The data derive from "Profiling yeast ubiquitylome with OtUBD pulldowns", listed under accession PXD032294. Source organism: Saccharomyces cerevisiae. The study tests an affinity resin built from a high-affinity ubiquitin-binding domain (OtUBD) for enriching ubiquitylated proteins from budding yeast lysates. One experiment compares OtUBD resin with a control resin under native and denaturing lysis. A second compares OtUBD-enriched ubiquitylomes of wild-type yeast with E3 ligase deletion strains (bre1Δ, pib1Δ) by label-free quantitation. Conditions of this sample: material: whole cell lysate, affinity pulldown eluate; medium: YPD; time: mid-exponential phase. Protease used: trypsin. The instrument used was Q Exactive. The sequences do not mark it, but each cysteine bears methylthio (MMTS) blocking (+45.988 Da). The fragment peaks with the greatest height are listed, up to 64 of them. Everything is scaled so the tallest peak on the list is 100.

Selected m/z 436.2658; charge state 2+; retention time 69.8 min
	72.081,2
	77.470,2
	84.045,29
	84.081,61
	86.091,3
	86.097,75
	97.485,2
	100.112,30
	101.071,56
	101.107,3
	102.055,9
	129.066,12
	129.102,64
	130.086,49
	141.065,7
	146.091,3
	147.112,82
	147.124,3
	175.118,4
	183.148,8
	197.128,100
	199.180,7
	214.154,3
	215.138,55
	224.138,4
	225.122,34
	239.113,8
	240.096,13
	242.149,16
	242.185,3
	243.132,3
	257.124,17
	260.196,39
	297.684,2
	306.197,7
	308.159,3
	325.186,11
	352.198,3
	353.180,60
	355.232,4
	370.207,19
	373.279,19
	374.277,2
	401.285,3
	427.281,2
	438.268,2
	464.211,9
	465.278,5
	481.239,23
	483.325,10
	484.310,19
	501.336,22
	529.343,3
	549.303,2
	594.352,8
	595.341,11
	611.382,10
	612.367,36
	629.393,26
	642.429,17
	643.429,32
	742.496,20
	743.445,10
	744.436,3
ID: ELQQLIK (very strong)
PTMs: none
Calculated mass: 870.5175 Da
Error: -0.5 ppm
Protein: Ubiquitin-conjugating enzyme E2 7 (UBC7, Q02159)
Position in protein: 12-18
Species: Saccharomyces cerevisiae
Neutral mass: 870.517 Da
Order taken from the database: E1-L2
Fragment matches: immonium E-H2O = 84.05 | immonium K-NH3 = 84.08 | immonium L/I = 86.10 | immonium Q = 101.07 | immonium K = 101.11 | a1 = 102.06 | y1-H2O = 129.10 | y1-NH3 = 130.09 | y1 = 147.11 | int LQ-CO = 214.15 | a2 = 215.14 | b2-H2O = 225.12 | int LQ = 242.15 | y2-H2O = 242.19 | b2 = 243.13 | int QQ = 257.12 | y2 = 260.20 | b3-H2O = 353.18 | int QLI = 355.23 | int LQQ = 370.21 | y3 = 373.28 | b4-H2O = 481.24 | y4-H2O = 483.33 | y4-NH3 = 484.31 | y4 = 501.34 | y5-NH3 = 612.37 | y5 = 629.39